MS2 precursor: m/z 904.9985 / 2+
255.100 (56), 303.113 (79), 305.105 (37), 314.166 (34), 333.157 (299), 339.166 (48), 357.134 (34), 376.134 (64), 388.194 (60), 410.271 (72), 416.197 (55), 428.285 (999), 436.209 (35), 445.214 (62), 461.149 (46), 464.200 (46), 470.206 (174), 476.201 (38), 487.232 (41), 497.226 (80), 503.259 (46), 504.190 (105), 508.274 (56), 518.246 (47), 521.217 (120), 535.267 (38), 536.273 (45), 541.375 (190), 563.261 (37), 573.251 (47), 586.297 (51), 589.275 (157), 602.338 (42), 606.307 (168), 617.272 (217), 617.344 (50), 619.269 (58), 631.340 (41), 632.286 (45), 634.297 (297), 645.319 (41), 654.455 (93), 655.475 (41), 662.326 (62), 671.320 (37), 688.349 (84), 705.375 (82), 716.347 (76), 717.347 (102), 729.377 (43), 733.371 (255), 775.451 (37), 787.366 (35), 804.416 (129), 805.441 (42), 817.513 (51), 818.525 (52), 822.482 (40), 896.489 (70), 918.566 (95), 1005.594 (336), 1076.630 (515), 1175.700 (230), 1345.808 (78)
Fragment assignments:
| m/z | ion |
|---|---|
| 428.285 | y4 |
| 541.375 | y5 |
| 654.455 | y6 |
| 817.513 | y7 |
| 918.566 | y8 |
| 1005.594 | y9 |
| 1076.630 | y10 |
| 1175.700 | y11 |
| 1345.808 | y13 |
| 333.157 | b3 |
| 464.200 | b4 |
| 521.217 | b5 |
| 634.297 | b6 |
| 733.371 | b7 |
| 804.416 | b8 |
| 504.190 | b5-NH3 |
| 617.272 | b6-NH3 |
| 716.347 | b7-NH3 |
| 787.366 | b8-NH3 |
| 606.307 | a6 |
| 705.375 | a7 |
| 896.489 | precursor-NH3^2 |
| 303.113 | internal-NMG |
| 416.197 | internal-NMGL |
Peptide: AFNMGLVASTYLLPLAK, probability 0.99
PTMs: none; Precursor error: -4.5 ppm; Cleavages seen: 11 of 16; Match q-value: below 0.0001; Residues the ladder does not order: A1-N3, P14-K17

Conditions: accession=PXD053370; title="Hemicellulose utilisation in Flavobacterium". Organism(s): Flavobacterium sp. F52. The sample: strain: DSM2064 (UW101); material: whole cells; medium: minimal A medium with xyloglucan. Peptides were produced with trypsin as the protease. Instrument: Orbitrap Fusion.